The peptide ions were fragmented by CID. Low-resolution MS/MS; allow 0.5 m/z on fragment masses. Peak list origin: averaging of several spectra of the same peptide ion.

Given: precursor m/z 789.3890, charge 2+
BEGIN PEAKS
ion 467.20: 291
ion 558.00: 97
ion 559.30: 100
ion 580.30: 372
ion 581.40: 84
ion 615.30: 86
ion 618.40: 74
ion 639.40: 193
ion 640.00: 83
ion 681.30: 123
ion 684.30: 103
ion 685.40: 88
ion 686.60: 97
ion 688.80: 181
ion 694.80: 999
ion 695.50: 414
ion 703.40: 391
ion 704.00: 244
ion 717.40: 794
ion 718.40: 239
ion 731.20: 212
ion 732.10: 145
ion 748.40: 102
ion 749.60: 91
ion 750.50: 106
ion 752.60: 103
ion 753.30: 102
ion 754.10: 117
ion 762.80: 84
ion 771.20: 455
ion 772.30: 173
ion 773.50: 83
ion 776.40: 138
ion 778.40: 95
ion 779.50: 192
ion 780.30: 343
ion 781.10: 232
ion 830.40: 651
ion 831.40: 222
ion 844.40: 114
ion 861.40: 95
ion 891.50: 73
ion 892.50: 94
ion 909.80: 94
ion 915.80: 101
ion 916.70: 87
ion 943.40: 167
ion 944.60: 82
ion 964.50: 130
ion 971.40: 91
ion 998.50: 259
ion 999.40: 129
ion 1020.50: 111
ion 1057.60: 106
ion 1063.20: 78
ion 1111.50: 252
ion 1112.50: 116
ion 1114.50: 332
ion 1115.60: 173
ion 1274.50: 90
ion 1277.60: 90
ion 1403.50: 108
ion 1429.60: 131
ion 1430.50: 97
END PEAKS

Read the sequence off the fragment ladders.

Precursor: m/z 789.3890; charge: 2+; neutral mass: 1576.763 Da.

y series, read from the C-terminus, beginning at water plus a proton (19.018):
y? 467.20: +448.18 = a gap (residues unknown)
y? 580.30: +113.10 = L/I
y? 717.40: +137.10 = H
y? 830.40: +113.00 = L/I
y? 943.40: +113.00 = L/I
y? 1057.60: +114.20 = N
y? 1114.50: +56.90 = G
y? 1277.60: +163.10 = Y
Subtract the last y ion from the whole peptide (MH+): 300.17 = a mass that would fit H + Y, or N + W

From a start of one proton (1.007), the b ions read from the N-terminal end:
b? 748.40: +747.39 = a gap (residues unknown)
b? 861.40: +113.00 = L/I
b? 998.50: +137.10 = H
b? 1111.50: +113.00 = L/I
b? 1274.50: +163.00 = Y
b? 1403.50: +129.00 = E
What is left from the last b ion to MH+ less water: 156.26 = R

Sequence with mass gaps: <300.17>YGNLLHLYER. Mass does not tell L from I, so L stands for either.

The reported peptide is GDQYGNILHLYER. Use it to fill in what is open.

300.17: GDQ, 300.107 by calculation
The peptide's calculated mass is 1576.763 Da.

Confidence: 0.99
Identified fragments: 717.40 -> y5; 830.40 -> y6; 703.40 -> y11(2+); 580.30 -> y4; 780.30 -> precursor-H2O(2+); 1114.50 -> y9; 467.20 -> y3; 998.50 -> b9; 1111.50 -> b10; 718.40 -> y5 M+1; 831.40 -> y6 M+1; 731.20 -> b7-NH3; 639.40 -> y10(2+); 1115.60 -> y9 M+1; 943.40 -> y7; 999.40 -> b9 M+1; 1112.50 -> b10 M+1; 844.40 -> b8-NH3; 1403.50 -> b12; 1057.60 -> y8; 748.40 -> b7; 558.00 -> y9(2+); 861.40 -> b8; 1274.50 -> b11; 1277.60 -> y10; 581.40 -> y4 M+1; 944.60 -> y7 M+1